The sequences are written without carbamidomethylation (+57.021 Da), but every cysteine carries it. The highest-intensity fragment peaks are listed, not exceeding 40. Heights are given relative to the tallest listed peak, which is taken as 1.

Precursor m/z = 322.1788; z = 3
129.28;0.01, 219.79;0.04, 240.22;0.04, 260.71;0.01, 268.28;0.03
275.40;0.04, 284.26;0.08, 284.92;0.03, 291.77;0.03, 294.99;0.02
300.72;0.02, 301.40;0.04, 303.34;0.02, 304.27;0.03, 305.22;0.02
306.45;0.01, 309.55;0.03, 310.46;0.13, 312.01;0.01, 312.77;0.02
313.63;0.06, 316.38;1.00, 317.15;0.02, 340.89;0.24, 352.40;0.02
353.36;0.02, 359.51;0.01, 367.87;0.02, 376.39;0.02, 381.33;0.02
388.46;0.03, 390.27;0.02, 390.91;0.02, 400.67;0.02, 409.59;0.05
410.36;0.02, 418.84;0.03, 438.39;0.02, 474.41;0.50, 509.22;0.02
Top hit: QGVLEHGPK
ID confidence: firm, 99%
Not ruled out: none
Modifications: none
Mass error: +0.8 ppm
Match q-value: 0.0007
Measured neutral mass: 963.515 Da
Order taken from the database: G2-V3, L4-E5, G7-K9
Peak assignments:
316.38,parent-H2O+++
340.89,y(6)++
284.26,y(5)++ or y(3)-NH3
219.79,y(4)++
301.40,y(3)
418.84,y(8)++
268.28,b(3)-NH3
438.39,y(4)

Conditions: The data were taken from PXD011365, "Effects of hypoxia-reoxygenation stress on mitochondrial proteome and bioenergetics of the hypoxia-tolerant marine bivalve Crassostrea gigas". Organism(s): Magallana gigas. The sample was digested using trypsin. These are CID spectra. Fragments were measured at unit resolution, so match them within 0.5 m/z.